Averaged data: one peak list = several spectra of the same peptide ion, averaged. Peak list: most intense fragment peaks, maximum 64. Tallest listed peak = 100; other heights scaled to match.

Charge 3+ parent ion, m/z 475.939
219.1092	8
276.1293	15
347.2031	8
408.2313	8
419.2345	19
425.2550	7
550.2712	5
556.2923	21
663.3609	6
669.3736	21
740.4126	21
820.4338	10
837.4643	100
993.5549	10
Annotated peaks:
y3: 425.2550
y4: 556.2923
y5: 669.3736
y6: 740.4126
y7: 837.4643
y7^2+: 419.2345
y9: 993.5549
y3-17: 408.2313
y7-17: 820.4338
int. AF: 219.1092
int. AFG: 276.1293
int. PALMH: 550.2712
int. PALMHI: 663.3609
Hits:
1. TIAFGVPALMHIR [confident, 99%]
Cleavages seen: 6 of 12

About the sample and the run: Sampled organism(s): Zea mays. The peptide ions were fragmented by CID.